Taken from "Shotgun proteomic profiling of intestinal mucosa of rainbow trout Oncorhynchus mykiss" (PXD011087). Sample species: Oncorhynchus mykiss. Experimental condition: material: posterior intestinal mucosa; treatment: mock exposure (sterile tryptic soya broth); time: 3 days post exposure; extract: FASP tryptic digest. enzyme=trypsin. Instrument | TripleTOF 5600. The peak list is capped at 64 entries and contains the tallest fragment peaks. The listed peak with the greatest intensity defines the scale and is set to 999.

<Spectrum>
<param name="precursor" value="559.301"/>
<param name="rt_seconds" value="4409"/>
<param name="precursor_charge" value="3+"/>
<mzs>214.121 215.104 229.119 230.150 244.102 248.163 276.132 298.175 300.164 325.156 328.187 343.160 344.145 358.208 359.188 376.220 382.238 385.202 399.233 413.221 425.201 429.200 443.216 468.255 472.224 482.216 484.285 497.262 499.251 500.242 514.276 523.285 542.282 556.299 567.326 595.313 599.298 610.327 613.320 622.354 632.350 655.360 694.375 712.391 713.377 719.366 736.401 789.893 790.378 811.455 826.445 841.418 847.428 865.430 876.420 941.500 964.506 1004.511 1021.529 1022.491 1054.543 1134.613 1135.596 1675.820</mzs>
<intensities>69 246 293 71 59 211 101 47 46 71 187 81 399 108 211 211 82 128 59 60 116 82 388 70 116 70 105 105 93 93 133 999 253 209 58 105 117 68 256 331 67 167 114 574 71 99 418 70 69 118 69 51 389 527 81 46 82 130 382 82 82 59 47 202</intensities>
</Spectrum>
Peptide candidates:
  VDLDVLGVENVFQTK, almost certain, 99%
PTMs: none | Calculated mass: 1674.8829 Da | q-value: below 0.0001 | Neutral mass: 1674.881 Da | Residues the ladder does not order: V1-D2, T14-K15
Interpreted peaks: y4+ = 523.29, b7+ = 712.39, y7+ = 865.43, y6+ = 736.40, internal-DLD = 344.15, y7-H2O+ = 847.43, b4+ = 443.22, y9+ = 1021.53, y5+ = 622.35, internal-DL = 229.12, b5+ = 542.28, b2+ = 215.10, y2+ = 248.16, y3+ = 376.22, y3-NH3+ = 359.19, b3+ = 328.19, b6+ = 655.36, y9-NH3+ = 1004.51, b8+ = 811.46, b4-H2O+ = 425.20, b7-H2O+ = 694.38, y3-H2O+ = 358.21, internal-FQ = 276.13, y6-NH3+ = 719.37, b10+ = 1054.54, y8+ = 964.51, internal-VEN = 343.16, y2-H2O+ = 230.15, y10+ = 1134.61, b11-H2O+ = 1135.60